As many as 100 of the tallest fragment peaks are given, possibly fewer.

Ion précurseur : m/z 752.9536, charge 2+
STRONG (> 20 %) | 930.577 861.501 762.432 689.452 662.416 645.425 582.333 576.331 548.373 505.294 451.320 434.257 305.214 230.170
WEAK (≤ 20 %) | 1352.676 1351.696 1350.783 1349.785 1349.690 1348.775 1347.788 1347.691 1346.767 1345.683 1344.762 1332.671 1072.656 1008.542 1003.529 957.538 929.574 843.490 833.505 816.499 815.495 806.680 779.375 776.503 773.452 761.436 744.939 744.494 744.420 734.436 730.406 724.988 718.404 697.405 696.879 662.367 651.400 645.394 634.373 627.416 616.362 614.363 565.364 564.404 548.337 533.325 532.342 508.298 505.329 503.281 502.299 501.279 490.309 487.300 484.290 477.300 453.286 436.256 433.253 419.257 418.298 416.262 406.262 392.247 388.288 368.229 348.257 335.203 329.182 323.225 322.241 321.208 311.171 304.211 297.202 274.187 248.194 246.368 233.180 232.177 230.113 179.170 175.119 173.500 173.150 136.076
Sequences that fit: {"[TMTpro]-EAAPGIPNK[TMTpro]": "very high, 99%"}
Monoisotopic mass: 1503.8906 Da
Error: +1.3 ppm
Bonds covered: 7 of 8
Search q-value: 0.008
Source protein: AT-rich interactive domain-containing protein 2 (Arid2, D3ZJU0)
Protein's organism: Rattus norvegicus
Annotated peaks: 662.416 y3, 434.257 b1, 451.320 y1, 576.331 b3, 505.294 b2, 305.214 cleaved tag, 730.406 b5, 843.490 b6, 929.574 y6, 406.262 a1, 548.337 a3, 815.495 y5-NH3, 477.300 a2, 565.364 y2, 645.394 y3-NH3

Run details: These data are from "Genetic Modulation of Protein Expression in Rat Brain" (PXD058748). The sample material stems from Rattus norvegicus. Conditions of this sample: material: whole brain. The peptides result from digestion with trypsin. Fragment spectra were generated by HCD and measured on Orbitrap Fusion.